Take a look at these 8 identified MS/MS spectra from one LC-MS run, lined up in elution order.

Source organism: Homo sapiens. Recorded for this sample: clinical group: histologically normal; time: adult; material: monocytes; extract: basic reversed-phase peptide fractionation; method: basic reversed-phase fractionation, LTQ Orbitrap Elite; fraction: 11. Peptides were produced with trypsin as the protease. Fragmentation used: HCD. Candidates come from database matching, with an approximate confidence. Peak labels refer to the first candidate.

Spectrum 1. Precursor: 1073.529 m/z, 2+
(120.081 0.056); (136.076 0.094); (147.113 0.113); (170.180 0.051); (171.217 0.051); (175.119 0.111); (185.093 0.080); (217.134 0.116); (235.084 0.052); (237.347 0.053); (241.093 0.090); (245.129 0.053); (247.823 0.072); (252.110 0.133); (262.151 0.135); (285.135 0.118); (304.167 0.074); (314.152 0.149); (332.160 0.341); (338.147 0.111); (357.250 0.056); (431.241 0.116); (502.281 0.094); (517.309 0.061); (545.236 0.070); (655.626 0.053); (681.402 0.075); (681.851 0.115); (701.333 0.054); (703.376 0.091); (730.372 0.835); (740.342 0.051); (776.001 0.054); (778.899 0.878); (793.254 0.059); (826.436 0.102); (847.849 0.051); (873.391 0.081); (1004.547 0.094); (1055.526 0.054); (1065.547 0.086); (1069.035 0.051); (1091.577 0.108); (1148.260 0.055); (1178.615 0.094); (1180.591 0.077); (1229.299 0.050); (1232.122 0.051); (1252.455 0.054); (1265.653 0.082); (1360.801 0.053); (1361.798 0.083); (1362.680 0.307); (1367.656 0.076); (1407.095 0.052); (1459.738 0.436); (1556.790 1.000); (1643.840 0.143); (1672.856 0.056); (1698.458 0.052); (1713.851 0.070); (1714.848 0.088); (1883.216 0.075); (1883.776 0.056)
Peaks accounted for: 175.119 -> y1+ +R; 262.151 -> y2+ +S; 517.309 -> y5+ +AAI; 703.376 -> y7+ +GE; 1004.547 -> y10+ +SLT; 1091.577 -> y11+ +S; 1178.615 -> y12+ +S; 1265.653 -> y13+ +S; 1362.680 -> y14+ +P; 681.851 -> y14++; 1459.738 -> y15+ +P; 730.372 -> y15++; 1556.790 -> y16+ +P; 778.899 -> y16++; 1643.840 -> y17+ +S; 245.129 -> y2-NH3+; 241.093 -> b3-H2O+; 338.147 -> b4-H2O+; 185.093 -> internal SP; 314.152 -> internal SPF-H2O; 332.160 -> internal SPF; 120.081 -> Imm-F
ID: (carb)-AGSPFSPPPSSSSLTGEAAISR
Confidence in the match: secure
Residues whose order the peaks leave open: A1-F5, S13-T15, G16-E17, A18-I20

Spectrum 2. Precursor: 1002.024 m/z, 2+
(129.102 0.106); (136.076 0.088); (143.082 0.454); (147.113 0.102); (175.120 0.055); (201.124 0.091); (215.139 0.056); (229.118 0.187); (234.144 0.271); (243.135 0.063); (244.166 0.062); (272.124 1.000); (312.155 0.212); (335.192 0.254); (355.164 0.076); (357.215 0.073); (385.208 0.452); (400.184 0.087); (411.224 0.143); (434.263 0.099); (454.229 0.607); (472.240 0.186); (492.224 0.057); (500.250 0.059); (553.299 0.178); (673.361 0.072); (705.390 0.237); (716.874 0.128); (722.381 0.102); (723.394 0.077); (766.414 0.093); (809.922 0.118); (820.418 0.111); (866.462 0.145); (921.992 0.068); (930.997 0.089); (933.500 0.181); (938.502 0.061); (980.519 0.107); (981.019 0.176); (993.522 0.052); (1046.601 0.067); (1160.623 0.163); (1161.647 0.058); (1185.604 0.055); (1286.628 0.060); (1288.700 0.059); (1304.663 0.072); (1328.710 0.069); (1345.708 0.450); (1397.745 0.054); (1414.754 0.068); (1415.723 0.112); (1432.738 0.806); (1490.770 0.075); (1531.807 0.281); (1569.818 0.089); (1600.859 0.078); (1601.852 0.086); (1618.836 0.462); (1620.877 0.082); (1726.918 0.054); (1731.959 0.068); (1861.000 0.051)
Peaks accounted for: 147.113 -> y1+ +K; 234.144 -> y2+ +S; 335.192 -> y3+ +T; 434.263 -> y4+ +V; 705.390 -> y6+ +RD; 820.418 -> y7+ +D; 933.500 -> y8+ +L; 1160.623 -> y10+ +NL; 1288.700 -> y11+ +Q; 1345.708 -> y12+ +G; 673.361 -> y12++; 1432.738 -> y13+ +S; 716.874 -> y13++; 1531.807 -> y14+ +V; 766.414 -> y14++; 1618.836 -> y15+ +S; 809.922 -> y15++; 866.462 -> y16++ +L; 930.997 -> y17++ +E; 143.082 -> b1+ +(carb)-V; 272.124 -> b2+ +E; 385.208 -> b3+ +L; 472.240 -> b4+ +S; 129.102 -> y1-H2O+; 1415.723 -> y13-NH3+; 921.992 -> y17-H2O++; 454.229 -> b4-H2O+; 553.299 -> b5-H2O+; 357.215 -> a3+; 993.522 -> prec-NH3++; 201.124 -> internal LS; 215.139 -> internal EL-CO; 229.118 -> internal LD; 243.135 -> internal EL; 500.250 -> internal LDRD
ID: (carb)-VELSVSGQNLLDRDVTSK
Confidence in the match: secure
Residues whose order the peaks leave open: N9-L10, R13-D14

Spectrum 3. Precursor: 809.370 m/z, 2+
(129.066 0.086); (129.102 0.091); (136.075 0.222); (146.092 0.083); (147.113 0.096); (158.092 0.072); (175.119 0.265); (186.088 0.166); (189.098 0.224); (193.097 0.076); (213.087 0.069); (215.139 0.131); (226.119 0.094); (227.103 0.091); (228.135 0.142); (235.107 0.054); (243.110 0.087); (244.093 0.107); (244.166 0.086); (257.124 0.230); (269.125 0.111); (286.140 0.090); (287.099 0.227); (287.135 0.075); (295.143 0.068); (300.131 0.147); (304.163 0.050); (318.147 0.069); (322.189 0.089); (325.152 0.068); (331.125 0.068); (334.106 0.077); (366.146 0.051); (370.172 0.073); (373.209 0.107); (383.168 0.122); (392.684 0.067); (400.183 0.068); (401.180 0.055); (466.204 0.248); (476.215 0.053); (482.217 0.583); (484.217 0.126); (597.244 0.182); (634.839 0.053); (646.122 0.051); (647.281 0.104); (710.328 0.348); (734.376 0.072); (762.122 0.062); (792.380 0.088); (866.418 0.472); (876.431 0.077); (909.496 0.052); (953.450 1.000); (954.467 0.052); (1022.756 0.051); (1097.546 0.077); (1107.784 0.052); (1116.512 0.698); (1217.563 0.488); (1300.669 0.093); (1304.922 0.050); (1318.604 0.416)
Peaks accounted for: 175.119 -> y1+ +R; 322.189 -> y2+ +F; 482.217 -> y3+ +C(cam); 597.244 -> y4+ +D; 710.328 -> y5+ +I; 866.418 -> y7+ +GV; 953.450 -> y8+ +S; 1116.512 -> y9+ +Y; 1217.563 -> y10+ +T; 1318.604 -> y11+ +T; 300.131 -> b3+ +(carb)-AGQ; 401.180 -> b4+ +T; 158.092 -> y1-NH3+; 383.168 -> b4-H2O+; 484.217 -> b5-H2O+; 647.281 -> b6-H2O+; 186.088 -> internal GQ; 269.125 -> internal GQT-H2O; 287.135 -> internal GQT; 136.075 -> Imm-Y
ID: (carb)-AGQTTYSGVIDC(cam)FR
Confidence in the match: secure
Residues whose order the peaks leave open: A1-Q3, G8-V9

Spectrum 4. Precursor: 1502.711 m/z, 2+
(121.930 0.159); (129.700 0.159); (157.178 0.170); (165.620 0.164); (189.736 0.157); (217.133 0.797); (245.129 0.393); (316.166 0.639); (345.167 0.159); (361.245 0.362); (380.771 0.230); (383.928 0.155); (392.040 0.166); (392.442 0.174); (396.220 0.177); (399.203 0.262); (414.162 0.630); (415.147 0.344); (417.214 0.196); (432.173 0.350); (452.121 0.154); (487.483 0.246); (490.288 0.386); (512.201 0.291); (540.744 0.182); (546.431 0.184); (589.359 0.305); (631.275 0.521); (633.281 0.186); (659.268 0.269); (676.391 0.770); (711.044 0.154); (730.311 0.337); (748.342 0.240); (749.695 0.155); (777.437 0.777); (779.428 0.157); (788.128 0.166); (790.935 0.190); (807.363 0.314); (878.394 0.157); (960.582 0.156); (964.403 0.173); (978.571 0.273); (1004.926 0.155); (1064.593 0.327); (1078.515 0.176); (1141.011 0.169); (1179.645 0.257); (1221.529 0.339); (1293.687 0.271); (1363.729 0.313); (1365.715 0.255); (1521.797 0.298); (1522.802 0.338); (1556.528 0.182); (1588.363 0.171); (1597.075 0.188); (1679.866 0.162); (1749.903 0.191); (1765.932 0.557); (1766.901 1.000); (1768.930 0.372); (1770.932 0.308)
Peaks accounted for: 361.245 -> y3+ +TLK; 490.288 -> y4+ +E; 589.359 -> y5+ +V; 676.391 -> y6+ +S; 777.437 -> y7+ +T; 1064.593 -> y10+ +SSI; 1363.729 -> y13+ +ANN; 1521.797 -> y15+ +SA; 1078.515 -> y21++; 432.173 -> b4+; 414.162 -> b4-H2O+; 415.147 -> b4-NH3+; 512.201 -> b5-NH3+; 659.268 -> b6-NH3+; 730.311 -> b7-NH3+; 316.166 -> internal PFA; 417.214 -> internal PFAT; 1522.802 -> y15+ M+1
ID: QSTDPFATSSTDPFSAANNSSITSVETLK selected as M+1
Confidence in the match: probable
Residues whose order the peaks leave open: Q1-D4, P5-T8, S9-F14, S15-A16, A17-N19, S20-I22, T27-K29

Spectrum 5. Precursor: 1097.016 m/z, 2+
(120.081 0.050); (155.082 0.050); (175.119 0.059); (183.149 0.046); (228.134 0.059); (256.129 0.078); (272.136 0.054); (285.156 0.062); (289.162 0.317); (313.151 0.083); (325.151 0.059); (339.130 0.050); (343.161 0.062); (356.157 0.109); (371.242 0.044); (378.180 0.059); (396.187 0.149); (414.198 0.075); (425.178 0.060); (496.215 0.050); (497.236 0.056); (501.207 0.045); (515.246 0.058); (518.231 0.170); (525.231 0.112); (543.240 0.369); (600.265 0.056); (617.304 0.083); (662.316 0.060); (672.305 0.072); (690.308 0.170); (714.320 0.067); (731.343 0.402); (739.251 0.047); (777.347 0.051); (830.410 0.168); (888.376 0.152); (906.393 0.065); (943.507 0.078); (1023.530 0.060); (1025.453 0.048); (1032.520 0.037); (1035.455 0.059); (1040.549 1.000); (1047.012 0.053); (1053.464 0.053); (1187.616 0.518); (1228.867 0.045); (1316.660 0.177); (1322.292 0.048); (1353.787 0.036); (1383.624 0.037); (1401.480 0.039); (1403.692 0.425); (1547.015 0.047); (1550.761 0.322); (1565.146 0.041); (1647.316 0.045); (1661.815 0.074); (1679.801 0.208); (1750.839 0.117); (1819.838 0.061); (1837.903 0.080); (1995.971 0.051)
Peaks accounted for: 175.119 -> y1+ +R; 289.162 -> y2+ +N; 518.231 -> y4+ +ND; 617.304 -> y5+ +V; 731.343 -> y6+ +N; 830.410 -> y7+ +V; 1040.549 -> y9+ +PL; 1187.616 -> y10+ +F; 1316.660 -> y11+ +E; 1403.692 -> y12+ +S; 1550.761 -> y13+ +F; 1679.801 -> y14+ +E; 1750.839 -> y15+ +A; 356.157 -> b4+; 272.136 -> y2-NH3+; 501.207 -> y4-NH3+; 714.320 -> y6-NH3+; 1023.530 -> y9-NH3+; 425.178 -> b5-H2O+; 496.215 -> b6-H2O+; 155.082 -> internal PG; 256.129 -> internal PGT; 343.161 -> internal PGTS; 414.198 -> internal PGTSA; 543.240 -> internal PGTSAE; 120.081 -> Imm-F
ID: (carb)-GPGTSAEFSEFPLVNVNDNR
Confidence in the match: secure
Residues whose order the peaks leave open: G1-T4, P12-L13, N17-D18

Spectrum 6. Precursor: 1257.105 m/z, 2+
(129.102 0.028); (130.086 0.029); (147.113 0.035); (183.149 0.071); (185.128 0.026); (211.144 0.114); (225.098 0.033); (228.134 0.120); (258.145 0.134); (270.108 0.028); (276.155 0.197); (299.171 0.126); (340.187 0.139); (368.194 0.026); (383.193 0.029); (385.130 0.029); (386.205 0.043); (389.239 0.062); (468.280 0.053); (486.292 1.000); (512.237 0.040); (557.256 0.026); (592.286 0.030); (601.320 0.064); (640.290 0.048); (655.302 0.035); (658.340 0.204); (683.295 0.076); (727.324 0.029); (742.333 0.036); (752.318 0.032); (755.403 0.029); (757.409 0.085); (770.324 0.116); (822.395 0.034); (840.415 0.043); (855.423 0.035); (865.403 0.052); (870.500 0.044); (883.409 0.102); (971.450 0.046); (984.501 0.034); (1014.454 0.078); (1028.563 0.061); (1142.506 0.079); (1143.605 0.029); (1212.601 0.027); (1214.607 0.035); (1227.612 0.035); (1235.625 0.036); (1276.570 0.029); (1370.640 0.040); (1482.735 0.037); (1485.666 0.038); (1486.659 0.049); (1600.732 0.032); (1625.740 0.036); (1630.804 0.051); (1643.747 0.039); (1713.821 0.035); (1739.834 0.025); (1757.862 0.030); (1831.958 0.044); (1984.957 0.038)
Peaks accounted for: 147.113 -> y1+ +K; 276.155 -> y2+ +E; 389.239 -> y3+ +L; 486.292 -> y4+ +P; 601.320 -> y5+ +D; 658.340 -> y6+ +G; 757.409 -> y7+ +V; 870.500 -> y8+ +L; 1028.563 -> y10+ +GT; 1143.605 -> y11+ +D; 1630.804 -> y15+; 984.501 -> y18++ +HSL; 228.134 -> b2+ +(carb)-AL; 299.171 -> b3+ +A; 386.205 -> b4+ +S; 683.295 -> b6+ +C(cam)H; 770.324 -> b7+ +S; 883.409 -> b8+ +L; 1014.454 -> b9+ +M; 1142.506 -> b10+ +Q; 1485.666 -> b13+ +LDD; 129.102 -> y1-H2O+; 130.086 -> y1-NH3+; 258.145 -> y2-H2O+; 468.280 -> y4-H2O+; 1482.735 -> y14-NH3+; 368.194 -> b4-H2O+; 752.318 -> b7-H2O+; 865.403 -> b8-H2O+; 655.302 -> a6+; 742.333 -> a7+; 183.149 -> internal PL-CO; 185.128 -> internal LA; 211.144 -> internal PL; 225.098 -> internal HS; 270.108 -> internal GDP; 340.187 -> internal PLE; 383.193 -> internal GDPL; 385.130 -> internal SC(cam)H; 1486.659 -> b13+ M+1
ID: (carb)-ALASC(cam)HSLMQLDDGTLVGDPLEK
Confidence in the match: secure
Residues whose order the peaks leave open: A1-L2, L11-D12, G14-T15

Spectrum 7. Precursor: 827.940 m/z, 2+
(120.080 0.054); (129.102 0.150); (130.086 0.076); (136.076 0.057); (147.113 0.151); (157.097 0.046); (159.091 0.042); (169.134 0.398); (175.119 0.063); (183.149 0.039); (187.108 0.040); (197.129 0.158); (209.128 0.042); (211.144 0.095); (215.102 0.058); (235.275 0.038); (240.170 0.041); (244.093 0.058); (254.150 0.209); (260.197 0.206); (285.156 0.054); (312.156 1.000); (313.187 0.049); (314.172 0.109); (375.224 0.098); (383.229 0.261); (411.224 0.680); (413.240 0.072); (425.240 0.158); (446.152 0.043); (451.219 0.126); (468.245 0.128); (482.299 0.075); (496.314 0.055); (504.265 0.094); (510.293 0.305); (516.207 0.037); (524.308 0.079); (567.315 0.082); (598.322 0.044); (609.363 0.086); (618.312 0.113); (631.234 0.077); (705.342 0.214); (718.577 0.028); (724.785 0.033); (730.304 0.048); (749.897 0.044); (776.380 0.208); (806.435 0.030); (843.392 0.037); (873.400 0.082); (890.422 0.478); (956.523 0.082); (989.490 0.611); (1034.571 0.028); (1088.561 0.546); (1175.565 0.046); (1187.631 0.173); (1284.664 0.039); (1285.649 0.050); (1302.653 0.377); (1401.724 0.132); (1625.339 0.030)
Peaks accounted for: 147.113 -> y1+ +K; 260.197 -> y2+ +L; 375.224 -> y3+ +D; 504.265 -> y4+ +E; 618.312 -> y5+ +N; 705.342 -> y6+ +S; 776.380 -> y7+ +A; 890.422 -> y8+ +N; 989.490 -> y9+ +V; 1088.561 -> y10+ +V; 1187.631 -> y11+ +V; 1302.653 -> y12+ +D; 1401.724 -> y13+ +V; 749.897 -> y14++ +P; 157.097 -> b1+ +(carb)-L; 254.150 -> b2+ +P; 468.245 -> b4+ +VD; 567.315 -> b5+ +V; 130.086 -> y1-NH3+; 873.400 -> y8-NH3+; 129.102 -> a1+; 169.134 -> internal PV-CO; 187.108 -> internal VD-CO; 197.129 -> internal PV; 215.102 -> internal VD; 244.093 -> internal NE; 285.156 -> internal VNA; 312.156 -> internal PVD; 313.187 -> internal VVN; 314.172 -> internal VDV; 411.224 -> internal PVDV; 413.240 -> internal VDVV; 446.152 -> internal SNED; 510.293 -> internal PVDVV; 609.363 -> internal PVDVVV
ID: (carb)-LPVDVVVNASNEDLK
Confidence in the match: secure
Residues whose order the peaks leave open: none

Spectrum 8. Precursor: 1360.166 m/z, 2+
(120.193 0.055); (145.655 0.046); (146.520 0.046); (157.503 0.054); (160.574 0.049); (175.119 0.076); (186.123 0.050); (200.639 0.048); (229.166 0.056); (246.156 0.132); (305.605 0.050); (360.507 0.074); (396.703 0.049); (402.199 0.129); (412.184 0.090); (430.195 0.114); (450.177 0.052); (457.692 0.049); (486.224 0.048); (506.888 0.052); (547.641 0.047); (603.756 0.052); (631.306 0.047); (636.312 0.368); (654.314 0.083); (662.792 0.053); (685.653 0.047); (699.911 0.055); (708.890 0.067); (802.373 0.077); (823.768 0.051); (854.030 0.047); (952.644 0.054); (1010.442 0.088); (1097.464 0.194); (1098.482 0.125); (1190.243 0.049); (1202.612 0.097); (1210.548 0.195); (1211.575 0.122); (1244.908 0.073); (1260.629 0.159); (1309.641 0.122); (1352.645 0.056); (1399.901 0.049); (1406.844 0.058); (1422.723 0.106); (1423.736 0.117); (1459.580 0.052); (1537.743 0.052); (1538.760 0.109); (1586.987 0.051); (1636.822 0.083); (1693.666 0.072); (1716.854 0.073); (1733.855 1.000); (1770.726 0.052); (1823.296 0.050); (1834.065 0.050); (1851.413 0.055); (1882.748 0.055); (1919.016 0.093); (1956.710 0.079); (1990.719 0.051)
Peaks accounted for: 175.119 -> y1+ +R; 246.156 -> y2+ +A; 636.312 -> y5+ +NFE; 1010.442 -> y8+ +C(cam)VD; 1097.464 -> y9+ +S; 1210.548 -> y10+ +L; 1309.641 -> y11+ +V; 1422.723 -> y12+ +L; 1537.743 -> y13+ +D; 1636.822 -> y14+ +V; 1733.855 -> y15+ +P; 1202.612 -> y22++; 430.195 -> b5+; 1716.854 -> y15-NH3+; 412.184 -> b5-H2O+; 654.314 -> b7-H2O+; 402.199 -> a5+; 186.123 -> internal GK; 1423.736 -> y12+ M+1
ID: ISN(deam)GGLEEGKPVDLVLSC(cam)VDNFEAR
Confidence in the match: secure
Residues whose order the peaks leave open: I1-N3, L6-K10, C18-D20, N21-E23